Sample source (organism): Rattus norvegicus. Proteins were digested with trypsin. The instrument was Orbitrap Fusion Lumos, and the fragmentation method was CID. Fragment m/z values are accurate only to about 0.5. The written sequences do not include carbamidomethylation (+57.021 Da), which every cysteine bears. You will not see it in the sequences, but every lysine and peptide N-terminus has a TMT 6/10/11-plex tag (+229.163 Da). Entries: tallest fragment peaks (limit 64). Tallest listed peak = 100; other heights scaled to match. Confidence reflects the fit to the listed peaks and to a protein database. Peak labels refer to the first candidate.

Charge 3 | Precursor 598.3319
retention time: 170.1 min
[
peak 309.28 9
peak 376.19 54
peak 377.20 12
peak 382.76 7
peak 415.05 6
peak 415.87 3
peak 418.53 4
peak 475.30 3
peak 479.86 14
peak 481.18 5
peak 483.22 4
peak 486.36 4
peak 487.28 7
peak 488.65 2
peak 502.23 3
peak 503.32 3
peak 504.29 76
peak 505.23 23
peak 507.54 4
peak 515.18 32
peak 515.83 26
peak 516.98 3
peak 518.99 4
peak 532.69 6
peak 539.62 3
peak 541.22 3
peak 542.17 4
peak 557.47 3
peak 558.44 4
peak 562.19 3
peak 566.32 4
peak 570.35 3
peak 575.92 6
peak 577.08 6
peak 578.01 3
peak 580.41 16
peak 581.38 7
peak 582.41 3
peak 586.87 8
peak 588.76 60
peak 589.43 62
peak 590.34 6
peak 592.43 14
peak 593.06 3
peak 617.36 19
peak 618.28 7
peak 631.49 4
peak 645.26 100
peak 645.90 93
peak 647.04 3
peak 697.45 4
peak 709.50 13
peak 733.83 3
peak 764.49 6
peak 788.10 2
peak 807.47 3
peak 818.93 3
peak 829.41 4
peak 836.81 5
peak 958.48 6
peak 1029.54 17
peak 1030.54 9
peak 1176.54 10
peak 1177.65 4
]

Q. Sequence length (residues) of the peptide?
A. Length: 12 residues.

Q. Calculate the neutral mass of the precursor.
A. In daltons, 1791.974, from (m/z − 1.00728) × 3.

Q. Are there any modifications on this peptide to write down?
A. None to report.

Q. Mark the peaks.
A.
376.19: y1
504.29: y2
617.36: y3
309.28: y3 2+
764.49: y4
829.41: b6
958.48: b7
479.86: b7 2+
1029.54: b8
515.18: b8 2+
1176.54: b9
588.76: b9 2+
645.26: b10 2+
709.50: b11 2+
487.28: y2-NH3
502.23: a3
592.43: precursor-H2O 3+
377.20: y1 isotope
505.23: y2 isotope
618.28: y3 isotope
1030.54: b8 isotope
1177.65: b9 isotope

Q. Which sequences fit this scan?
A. DGQEGIEAFIQK
Est. probability: 99%
Alternatives: none found

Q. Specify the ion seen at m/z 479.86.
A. Peak at m/z 479.86, assigned b7 2+: the first 7 residues (DGQEGIE), charge 2+.

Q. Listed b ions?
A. b6, b7, b8, b9, b10 and b11.

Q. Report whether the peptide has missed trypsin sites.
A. There are none.

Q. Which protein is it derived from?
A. Enoyl-CoA hydratase domain-containing protein 3, mitochondrial (Echdc3, Q3MIE0), residues 282 to 293 (not unique: other genes encoding it, 1).